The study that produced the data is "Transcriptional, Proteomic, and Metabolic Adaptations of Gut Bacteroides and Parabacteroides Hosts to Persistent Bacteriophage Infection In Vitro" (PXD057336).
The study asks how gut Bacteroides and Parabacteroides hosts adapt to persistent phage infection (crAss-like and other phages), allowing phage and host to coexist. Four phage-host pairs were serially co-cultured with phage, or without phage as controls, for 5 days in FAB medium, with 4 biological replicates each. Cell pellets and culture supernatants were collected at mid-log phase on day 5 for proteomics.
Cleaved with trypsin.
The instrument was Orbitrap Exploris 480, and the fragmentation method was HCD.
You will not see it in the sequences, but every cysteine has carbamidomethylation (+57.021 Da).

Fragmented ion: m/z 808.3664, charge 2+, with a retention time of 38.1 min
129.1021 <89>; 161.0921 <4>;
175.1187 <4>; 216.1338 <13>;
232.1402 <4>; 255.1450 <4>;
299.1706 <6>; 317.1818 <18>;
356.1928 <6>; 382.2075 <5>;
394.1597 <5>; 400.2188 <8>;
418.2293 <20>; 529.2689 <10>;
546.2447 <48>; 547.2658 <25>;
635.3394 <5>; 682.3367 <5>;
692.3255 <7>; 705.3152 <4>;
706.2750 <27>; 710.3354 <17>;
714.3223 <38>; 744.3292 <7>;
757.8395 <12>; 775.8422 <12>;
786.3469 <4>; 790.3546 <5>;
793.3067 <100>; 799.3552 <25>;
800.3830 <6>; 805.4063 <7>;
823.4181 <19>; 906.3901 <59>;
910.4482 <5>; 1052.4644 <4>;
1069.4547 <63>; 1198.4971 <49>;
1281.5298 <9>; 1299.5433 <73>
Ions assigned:
- 175.1187: y1
- 232.1402: y2
- 546.2447: y5
- 706.2750: y6
- 793.3067: y7
- 906.3901: y8
- 1069.4547: y9
- 1198.4971: y10
- 1299.5433: y11
- 714.3223: y12^2+
- 757.8395: y13^2+
- 317.1818: b3
- 418.2293: b4
- 547.2658: b5
- 710.3354: b6
- 823.4181: b7
- 910.4482: b8
- 1281.5298: y11-H2O
- 705.3152: y12-H2O^2+
- 299.1706: b3-H2O
- 400.2188: b4-H2O
- 692.3255: b6-H2O
- 805.4063: b7-H2O
- 1052.4644: b9-H2O
- 161.0921: a2
- 682.3367: a6
- 799.3552: prec-H2O^2+
- 216.1338: int(SK)
- 394.1597: int(TEY)
Ranking:
* TSKTEYISCPGCGR (prob. 99%)
Modifications: only the fixed ones
Monoisotopic mass: 1614.7130 Da
Share of listed intensity explained: 82%
Cleavages seen: 11 of 13
Measured neutral mass: 1614.718 Da
Order taken from the database: P10-C12